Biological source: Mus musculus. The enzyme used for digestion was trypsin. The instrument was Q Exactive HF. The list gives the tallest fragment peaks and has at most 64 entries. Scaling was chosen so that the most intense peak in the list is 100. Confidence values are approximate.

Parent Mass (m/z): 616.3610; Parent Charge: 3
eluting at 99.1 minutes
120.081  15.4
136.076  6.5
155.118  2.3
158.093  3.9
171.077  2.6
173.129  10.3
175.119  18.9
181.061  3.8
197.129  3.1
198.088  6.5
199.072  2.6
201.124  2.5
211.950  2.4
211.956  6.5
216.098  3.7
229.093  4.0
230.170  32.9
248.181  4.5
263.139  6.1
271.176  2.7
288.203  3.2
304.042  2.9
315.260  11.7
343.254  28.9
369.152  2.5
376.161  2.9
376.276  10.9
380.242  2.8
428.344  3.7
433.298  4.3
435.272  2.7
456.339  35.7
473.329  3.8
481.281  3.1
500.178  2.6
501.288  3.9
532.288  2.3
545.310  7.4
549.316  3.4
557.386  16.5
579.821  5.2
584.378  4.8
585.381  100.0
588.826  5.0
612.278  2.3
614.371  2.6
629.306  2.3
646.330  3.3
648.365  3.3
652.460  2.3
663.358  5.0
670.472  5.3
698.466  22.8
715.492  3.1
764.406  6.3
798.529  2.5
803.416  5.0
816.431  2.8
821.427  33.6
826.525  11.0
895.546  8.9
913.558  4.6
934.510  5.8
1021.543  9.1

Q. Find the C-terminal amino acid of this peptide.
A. Arginine (R)

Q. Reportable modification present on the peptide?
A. Yes, modified as follows: a TMT 6/10/11-plex tag on the N-terminus.

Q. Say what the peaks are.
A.
y1 175.119
y2 288.203
y3 435.272
y4 549.316
y5 663.358
y6 764.406
y7 821.427
y8 934.510
y9 1021.543
b1 343.254
b2 456.339
b3 585.381
b4 698.466
b5 826.525
b6 913.558
y1-NH3 158.093
y2-NH3 271.176
y4-NH3 532.288
y5-NH3 646.330
y7-H2O 803.416
b6-H2O 895.546
a1 315.260
a2 428.344
a3 557.386
a4 670.472
a5 798.529
int SI-CO 173.129
int QS-H2O 198.088
int SI 201.124
int QS 216.098
int NN 229.093
int NNF 376.161
imm F 120.081
whole tag 230.170

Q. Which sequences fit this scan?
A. (+229.16)-LLELQSIGTNNFLR (confident)

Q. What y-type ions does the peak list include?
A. y1, y2, y3, y4, y5, y6, y7, y8 and y9.